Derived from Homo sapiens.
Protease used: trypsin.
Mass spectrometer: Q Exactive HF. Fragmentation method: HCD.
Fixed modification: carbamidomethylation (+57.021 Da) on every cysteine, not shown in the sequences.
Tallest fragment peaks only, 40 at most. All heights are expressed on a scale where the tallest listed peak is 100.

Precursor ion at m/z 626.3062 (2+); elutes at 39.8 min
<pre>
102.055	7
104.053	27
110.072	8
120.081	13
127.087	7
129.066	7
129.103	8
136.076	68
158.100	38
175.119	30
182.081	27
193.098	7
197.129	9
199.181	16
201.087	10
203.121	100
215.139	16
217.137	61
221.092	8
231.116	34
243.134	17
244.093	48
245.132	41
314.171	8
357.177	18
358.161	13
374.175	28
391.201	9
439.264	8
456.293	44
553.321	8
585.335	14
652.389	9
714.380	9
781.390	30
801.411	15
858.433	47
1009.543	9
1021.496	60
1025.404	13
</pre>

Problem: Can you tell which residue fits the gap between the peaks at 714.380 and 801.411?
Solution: The spacing comes out at 87.031. That corresponds to serine (S), residue mass 87.032.

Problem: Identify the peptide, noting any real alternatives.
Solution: MVYGSEEPLAR (confident)

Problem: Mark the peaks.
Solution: 203.121 [a2]; 136.076 [Imm-Y]; 1021.496 [y9]; 858.433 [y8]; 456.293 [y4]; 231.116 [b2]; 175.119 [y1]; 104.053 [Imm-M]; 801.411 [y7]; 585.335 [y5]; 714.380 [y6]; 221.092 [internal YG]; 439.264 [y4-NH3]; 102.055 [Imm-E]; 193.098 [internal YG-CO]

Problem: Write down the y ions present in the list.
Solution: y1, y4, y5, y6, y7, y8 and y9.

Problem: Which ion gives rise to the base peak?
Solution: You are looking at a2 at m/z 203.121, which corresponds to the first 2 residues (MV), charge 1+, minus CO.

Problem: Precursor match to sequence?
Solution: The calculated m/z equals 626.3055; accordingly, the error equals +1.1 ppm.